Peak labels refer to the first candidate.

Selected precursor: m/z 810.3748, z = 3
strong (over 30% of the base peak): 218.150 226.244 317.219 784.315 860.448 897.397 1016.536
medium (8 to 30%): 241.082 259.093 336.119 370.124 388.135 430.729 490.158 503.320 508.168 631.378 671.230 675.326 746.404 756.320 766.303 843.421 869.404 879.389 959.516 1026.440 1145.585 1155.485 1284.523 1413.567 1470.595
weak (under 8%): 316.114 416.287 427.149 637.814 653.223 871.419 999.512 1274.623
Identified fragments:
mz,ion
218.150,y2 +AK
317.219,y3 +V
416.287,y4 +V
503.320,y5 +S
631.378,y6 +Q
746.404,y7 +D
860.448,y8 +N
430.729,y8++
959.516,y9 +V
1016.536,y10 +G
1145.585,y11 +E
1274.623,y12 +E
637.814,y12++
336.119,b3 +N(deam)GY
508.168,b5 +GD
671.230,b6 +Y
784.315,b7 +L
897.397,b8 +I
1026.440,b9 +E
1155.485,b10 +E
1284.523,b11 +E
1413.567,b12 +E
1470.595,b13 +G
843.421,y8-NH3
999.512,y10-NH3
490.158,b5-H2O
653.223,b6-H2O
766.303,b7-H2O
879.389,b8-H2O
756.320,a7
869.404,a8
241.082,EE-H2O internal
259.093,EE internal
316.114,EEG internal
370.124,EEE-H2O internal
388.135,EEE internal
Rank 1: N(deam)GYGDYLIEEEEGVNDQSVVAK (99%)
Molecular formula: C104H157N25O42
Monoisotopic mass: 2428.0918 Da
Share of listed intensity explained: 93%
Bonds covered: 17 of 21

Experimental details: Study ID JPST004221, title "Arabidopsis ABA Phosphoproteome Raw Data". The sample derives from Arabidopsis thaliana. The sample: strain: Col-0; genotype: wild type; material: root; treatment: abscisic acid (ABA); dose: 50 µM; time: 0 min; extract: phosphopeptide enrichment (HAMMOC). The sample was digested using trypsin. Run on Q Exactive, fragmented with HCD.